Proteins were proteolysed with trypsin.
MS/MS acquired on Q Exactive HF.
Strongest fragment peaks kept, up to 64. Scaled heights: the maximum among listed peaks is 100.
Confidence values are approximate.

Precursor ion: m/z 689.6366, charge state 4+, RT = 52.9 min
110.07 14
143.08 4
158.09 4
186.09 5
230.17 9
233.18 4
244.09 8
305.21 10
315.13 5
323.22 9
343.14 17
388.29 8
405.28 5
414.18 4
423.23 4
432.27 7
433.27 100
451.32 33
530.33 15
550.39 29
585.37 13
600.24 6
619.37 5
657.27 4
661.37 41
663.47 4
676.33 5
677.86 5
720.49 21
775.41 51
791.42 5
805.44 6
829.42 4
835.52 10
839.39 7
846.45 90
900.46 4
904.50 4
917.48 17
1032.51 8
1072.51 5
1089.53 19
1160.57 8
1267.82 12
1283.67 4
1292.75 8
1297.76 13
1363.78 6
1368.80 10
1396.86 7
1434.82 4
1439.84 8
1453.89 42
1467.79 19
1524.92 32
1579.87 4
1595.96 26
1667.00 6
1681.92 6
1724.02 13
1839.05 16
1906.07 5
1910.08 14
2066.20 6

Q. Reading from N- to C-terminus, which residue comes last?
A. K, lysine.

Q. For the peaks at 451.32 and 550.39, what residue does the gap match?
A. The gap comes to 99.07. The residue that fits is valine (V), residue mass 99.07.

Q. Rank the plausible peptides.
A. (tmtpro)-QPMNAADGAAAGEK(tmtpro)N(deam)GLVK(tmtpro)
Conf.: 0.99

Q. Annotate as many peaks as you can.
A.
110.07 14 ?
143.08 4 AA internal
158.09 4 NA-CO internal
186.09 5 NA internal
230.17 9 ?
233.18 4 ?
244.09 8 ADG internal
305.21 10 whole tag
315.13 5 AADG internal
323.22 9 ?
343.14 17 PMN internal
388.29 8 ?
405.28 5 a1
414.18 4 PMNA internal
423.23 4 ?
432.27 7 ?
433.27 100 b1
451.32 33 y1
530.33 15 b2
550.39 29 y2
585.37 13 ?
600.24 6 PMNAAD internal
619.37 5 GEK(tmtpro) internal
657.27 4 ?
661.37 41 b3
663.47 4 y3
676.33 5 ?
677.86 5 ?
720.49 21 y4
775.41 51 b4
791.42 5 ?
805.44 6 ?
829.42 4 b5-NH3
835.52 10 y5
839.39 7 ?
846.45 90 b5
900.46 4 b6-NH3
904.50 4 ?
917.48 17 b6
1032.51 8 b7
1072.51 5 b8-NH3
1089.53 19 b8
1160.57 8 b9
1267.82 12 y6
1283.67 4 ?
1292.75 8 ?
1297.76 13 ?
1363.78 6 ?
1368.80 10 ?
1396.86 7 y7
1434.82 4 ?
1439.84 8 ?
1453.89 42 y8
1467.79 19 ?
1524.92 32 y9
1579.87 4 ?
1595.96 26 y10
1667.00 6 y11
1681.92 6 ?
1724.02 13 y12
1839.05 16 y13
1906.07 5 ?
1910.08 14 y14
2066.20 6 ?

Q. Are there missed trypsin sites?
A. 1, namely after K14.

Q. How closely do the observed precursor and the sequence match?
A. The theoretical m/z is 689.6362, which gives an error of +0.6 ppm.